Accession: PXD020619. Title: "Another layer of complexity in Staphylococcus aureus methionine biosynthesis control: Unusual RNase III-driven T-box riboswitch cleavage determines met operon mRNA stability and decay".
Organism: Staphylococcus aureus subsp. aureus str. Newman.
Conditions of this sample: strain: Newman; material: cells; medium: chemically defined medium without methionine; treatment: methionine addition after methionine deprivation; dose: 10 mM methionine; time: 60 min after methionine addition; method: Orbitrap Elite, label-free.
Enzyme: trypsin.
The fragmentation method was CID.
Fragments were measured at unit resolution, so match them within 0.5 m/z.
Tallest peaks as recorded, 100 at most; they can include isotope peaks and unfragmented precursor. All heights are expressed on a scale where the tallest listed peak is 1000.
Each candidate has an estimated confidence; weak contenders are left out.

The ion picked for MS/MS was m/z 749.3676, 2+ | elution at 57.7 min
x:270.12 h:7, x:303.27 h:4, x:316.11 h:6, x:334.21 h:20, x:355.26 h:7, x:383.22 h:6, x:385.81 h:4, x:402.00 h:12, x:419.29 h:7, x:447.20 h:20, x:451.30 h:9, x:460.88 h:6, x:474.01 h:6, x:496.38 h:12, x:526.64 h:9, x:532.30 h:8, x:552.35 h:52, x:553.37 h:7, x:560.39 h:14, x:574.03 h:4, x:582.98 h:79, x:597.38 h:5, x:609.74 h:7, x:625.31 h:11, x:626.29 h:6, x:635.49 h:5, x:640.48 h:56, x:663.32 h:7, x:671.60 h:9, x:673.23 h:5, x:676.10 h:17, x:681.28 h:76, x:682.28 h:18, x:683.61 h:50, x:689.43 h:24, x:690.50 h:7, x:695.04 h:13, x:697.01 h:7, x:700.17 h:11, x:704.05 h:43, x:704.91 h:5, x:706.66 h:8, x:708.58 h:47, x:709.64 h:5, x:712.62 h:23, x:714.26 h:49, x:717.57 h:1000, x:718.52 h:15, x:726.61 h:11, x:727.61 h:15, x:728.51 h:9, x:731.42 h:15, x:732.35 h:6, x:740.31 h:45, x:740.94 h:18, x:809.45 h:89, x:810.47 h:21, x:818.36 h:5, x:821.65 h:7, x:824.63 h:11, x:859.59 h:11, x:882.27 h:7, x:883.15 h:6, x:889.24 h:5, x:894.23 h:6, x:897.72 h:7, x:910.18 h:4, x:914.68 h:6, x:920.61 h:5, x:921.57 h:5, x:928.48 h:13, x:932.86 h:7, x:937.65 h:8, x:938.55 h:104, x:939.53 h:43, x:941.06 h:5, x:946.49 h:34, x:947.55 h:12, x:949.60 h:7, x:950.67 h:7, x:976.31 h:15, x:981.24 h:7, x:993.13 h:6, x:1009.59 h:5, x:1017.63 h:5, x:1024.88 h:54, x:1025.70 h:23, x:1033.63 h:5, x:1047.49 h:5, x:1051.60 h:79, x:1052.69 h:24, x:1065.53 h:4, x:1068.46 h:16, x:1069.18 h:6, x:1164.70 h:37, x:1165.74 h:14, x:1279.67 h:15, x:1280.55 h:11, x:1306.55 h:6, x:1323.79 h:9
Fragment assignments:
- 938.55: y7
- 809.45: y6
- 582.98: y9(2+)
- 1051.60: y8
- 681.28: y5
- 640.48: y10(2+)
- 552.35: y4
- 939.53: y7 iso1
- 1164.70: y9
- 946.49: b8
- 689.43: b6
- 1052.69: y8 iso1
- 810.47: y6 iso1
- 334.21: b3
- 682.28: y5 iso1
- 1165.74: y9 iso1
- 947.55: b8 iso1
- 553.37: y4 iso1
- 690.50: b6 iso1
Peptide candidates:
1. M(ox)ADLLEKETFER [99%]
Modified residues: oxidation on M1; Precursor error: +1.7 ppm; Share of listed intensity explained: 29%; Bonds covered: 7 of 11; From protein: Adenylosuccinate synthetase (purA, P65884); Position in protein: 147-158; Organism: Staphylococcus aureus; Residues the ladder does not order: M1-A2, T9-R12